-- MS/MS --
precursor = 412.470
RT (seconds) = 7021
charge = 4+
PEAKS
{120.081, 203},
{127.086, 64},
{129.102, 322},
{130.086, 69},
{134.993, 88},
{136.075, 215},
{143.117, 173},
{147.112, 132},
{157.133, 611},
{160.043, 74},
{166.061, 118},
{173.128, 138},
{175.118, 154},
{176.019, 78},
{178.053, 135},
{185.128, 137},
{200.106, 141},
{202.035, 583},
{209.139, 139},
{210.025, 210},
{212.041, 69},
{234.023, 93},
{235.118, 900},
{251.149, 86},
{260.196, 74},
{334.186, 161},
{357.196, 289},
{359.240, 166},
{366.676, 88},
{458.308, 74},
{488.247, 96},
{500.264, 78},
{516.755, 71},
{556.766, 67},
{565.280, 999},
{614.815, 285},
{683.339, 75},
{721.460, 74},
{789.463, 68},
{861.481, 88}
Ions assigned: 175.12 y1, 500.26 y4, 357.20 y6++, 488.25 y8++, 516.76 y9++, 565.28 y10++, 614.82 y11++, 683.34 y12++, 185.13 b2, 556.77 y10-NH3++, 157.13 a2, 334.19 int. PHV, 120.08 immonium F
Putative IDs: {"AIPHVPGFDGRPMPR": "confident, 99%"}
Mods: none
Monoisotopic mass: 1645.8511 Da
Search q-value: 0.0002
Order not fixed by the main ion series: A1-I2, F8-D9, G10-R11, P12-P14

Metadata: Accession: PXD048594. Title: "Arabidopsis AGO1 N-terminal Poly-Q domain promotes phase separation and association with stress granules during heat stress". Sample source (organism): Arabidopsis thaliana. Sample conditions: material: seedlings, GFP immunoprecipitate. Protease: trypsin. The mass spectrometer used for acquisition was Q Exactive Plus.